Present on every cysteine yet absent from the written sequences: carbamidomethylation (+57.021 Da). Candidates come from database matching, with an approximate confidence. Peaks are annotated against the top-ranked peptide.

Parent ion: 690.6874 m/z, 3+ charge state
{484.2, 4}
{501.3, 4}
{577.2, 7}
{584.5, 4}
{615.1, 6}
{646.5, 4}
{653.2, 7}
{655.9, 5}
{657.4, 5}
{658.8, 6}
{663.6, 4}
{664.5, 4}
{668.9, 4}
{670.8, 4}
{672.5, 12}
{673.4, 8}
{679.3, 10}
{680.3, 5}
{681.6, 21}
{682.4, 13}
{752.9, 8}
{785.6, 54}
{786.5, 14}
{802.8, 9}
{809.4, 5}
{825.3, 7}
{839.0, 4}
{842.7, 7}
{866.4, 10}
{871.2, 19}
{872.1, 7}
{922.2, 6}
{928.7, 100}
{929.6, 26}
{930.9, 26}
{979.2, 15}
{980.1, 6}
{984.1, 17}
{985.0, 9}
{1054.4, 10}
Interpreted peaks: y15++ 842.7; y16++ 871.2; y17++ 928.7; y18++ 979.2; b8 825.3; y14++ or b15++ 785.6
Sequence: LTDGNPNITDLSDVNRPTK, fairly confident, 90%
Mods: none
Chemical formula: C86H144N26O33
Calculated mass: 2069.0389 Da
Explained intensity: 41%
Bonds covered: 5 of 18
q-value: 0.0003
Precursor neutral mass: 2069.040 Da

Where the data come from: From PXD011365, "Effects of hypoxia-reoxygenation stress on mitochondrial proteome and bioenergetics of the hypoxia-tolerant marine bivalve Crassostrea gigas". Derived from Magallana gigas. Sample conditions: material: gill mitochondria; extract: phosphoprotein-enriched mitochondrial proteins. The digesting enzyme was trypsin. MS2 resolution: low (0.5 m/z tolerance).